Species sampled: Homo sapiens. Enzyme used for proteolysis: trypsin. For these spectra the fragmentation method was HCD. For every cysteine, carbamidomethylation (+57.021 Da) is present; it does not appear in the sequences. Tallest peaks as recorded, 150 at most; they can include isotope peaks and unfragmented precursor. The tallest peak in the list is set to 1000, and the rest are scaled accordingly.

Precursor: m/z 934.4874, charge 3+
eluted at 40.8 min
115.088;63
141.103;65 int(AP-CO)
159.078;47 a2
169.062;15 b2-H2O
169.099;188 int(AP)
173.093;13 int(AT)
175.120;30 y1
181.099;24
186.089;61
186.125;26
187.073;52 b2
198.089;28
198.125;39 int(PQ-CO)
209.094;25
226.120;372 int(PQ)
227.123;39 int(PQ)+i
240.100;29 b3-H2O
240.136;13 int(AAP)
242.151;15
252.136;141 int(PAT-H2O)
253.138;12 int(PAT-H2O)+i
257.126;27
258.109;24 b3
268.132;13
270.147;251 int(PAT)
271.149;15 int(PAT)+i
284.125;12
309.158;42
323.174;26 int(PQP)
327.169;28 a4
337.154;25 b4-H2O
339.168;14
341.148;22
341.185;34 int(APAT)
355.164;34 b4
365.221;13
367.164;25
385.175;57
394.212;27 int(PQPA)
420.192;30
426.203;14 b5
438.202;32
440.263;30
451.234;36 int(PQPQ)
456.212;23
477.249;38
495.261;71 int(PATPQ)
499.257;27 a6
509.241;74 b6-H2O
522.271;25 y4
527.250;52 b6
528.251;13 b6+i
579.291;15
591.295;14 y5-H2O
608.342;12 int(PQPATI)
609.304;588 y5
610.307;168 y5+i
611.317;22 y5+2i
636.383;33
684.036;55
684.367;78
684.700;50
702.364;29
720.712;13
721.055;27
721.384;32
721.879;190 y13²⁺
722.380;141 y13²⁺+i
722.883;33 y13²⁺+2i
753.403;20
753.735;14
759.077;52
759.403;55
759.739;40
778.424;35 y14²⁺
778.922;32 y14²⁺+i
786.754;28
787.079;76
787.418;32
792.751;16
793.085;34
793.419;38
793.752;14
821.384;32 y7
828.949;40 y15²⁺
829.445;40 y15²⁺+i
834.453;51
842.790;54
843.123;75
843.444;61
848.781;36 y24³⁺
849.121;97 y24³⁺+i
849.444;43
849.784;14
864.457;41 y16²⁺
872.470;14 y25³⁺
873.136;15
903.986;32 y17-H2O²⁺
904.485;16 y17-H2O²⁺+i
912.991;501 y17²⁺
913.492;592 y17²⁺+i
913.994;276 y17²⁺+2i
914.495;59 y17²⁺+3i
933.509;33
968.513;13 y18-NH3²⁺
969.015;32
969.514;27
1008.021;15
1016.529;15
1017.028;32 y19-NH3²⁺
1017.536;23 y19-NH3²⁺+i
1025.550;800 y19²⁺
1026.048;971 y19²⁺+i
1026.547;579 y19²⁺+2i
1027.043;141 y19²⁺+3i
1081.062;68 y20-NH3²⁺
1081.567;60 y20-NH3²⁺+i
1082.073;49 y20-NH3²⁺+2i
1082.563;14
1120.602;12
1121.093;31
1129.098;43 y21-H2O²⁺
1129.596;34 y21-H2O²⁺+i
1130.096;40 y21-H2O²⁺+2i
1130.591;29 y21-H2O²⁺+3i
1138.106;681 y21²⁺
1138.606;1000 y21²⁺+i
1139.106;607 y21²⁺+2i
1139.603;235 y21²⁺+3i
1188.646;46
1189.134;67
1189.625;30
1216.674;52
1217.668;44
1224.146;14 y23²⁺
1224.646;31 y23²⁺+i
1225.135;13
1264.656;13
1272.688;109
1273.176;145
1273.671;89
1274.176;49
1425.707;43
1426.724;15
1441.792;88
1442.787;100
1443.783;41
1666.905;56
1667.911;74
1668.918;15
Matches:
1) N[+0.9840]AAPATPQPQPATIPASLPRPDSPYSR (99%)
Elemental formula: C123H193N35O40 | Theoretical neutral mass: 2800.4144 Da | Mass error: +9.3 ppm | Share of listed intensity explained: 78% | Backbone bonds with an ion: 15 of 26 | Residues whose order the peaks leave open: N1-A2, P7-Q8, P9-Q10, P15-R20, P21-D22, P24-S26